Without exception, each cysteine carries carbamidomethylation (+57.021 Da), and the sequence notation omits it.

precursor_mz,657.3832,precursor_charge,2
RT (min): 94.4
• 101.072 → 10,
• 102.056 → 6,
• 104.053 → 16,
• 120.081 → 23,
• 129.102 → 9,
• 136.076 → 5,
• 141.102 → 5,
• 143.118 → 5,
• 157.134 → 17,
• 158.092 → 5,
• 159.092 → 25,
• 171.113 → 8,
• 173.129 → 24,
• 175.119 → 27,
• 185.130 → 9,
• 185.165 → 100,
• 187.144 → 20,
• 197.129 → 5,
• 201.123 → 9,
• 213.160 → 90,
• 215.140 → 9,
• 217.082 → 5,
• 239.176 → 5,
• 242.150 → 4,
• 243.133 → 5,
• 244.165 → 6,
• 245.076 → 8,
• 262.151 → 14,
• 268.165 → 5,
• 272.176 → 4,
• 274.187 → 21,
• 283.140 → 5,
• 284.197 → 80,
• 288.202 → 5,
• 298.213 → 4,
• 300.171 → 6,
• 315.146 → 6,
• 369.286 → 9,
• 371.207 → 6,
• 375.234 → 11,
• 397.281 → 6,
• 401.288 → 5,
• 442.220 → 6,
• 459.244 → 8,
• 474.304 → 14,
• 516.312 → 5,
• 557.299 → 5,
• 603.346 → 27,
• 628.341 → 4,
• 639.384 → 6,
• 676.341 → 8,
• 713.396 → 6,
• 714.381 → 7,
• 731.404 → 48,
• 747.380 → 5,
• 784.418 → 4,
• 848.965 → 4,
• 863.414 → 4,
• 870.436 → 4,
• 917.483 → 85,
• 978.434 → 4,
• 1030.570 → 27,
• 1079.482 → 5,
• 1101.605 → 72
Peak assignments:
- y1 +R, 175.12
- y2 +S, 262.15
- y3 +L, 375.23
- y4 +V, 474.30
- y5 +E, 603.35
- y6 +Q, 731.40
- y7 +W, 917.48
- y7 2+, 459.24
- y8 +L, 1030.57
- y9 +A, 1101.61
- b2 +LV, 213.16
- b3 +A, 284.20
- b4 +L, 397.28
- y1-NH3, 158.09
- y6-H2O, 713.40
- y6-NH3, 714.38
- a2, 185.17
- a4, 369.29
- VA-CO internal, 143.12
- AL-CO internal, 157.13
- VA internal, 171.11
- LS-CO internal, 173.13
- AL internal, 185.13
- LS internal, 201.12
- LW-CO internal, 272.18
- LW internal, 300.17
- WQ internal, 315.15
- ALW internal, 371.21
- immonium Q, 101.07
- immonium E, 102.06
- immonium W, 159.09
What it could be:
* LVALWQEVLSR (prob. 0.99)
Mods: none | Explained intensity: 77% | From protein: Non-ribosomal peptide synthase (MXAN_4595, Q1D3L0) | Measured neutral mass: 1312.752 Da | Residues whose order the peaks leave open: L1-V2

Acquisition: Species of origin: Myxococcus xanthus DK 1622. Experimental condition: strain: DK1622 derivative. Cleaved with trypsin. What were the spectra measured on? Q Exactive.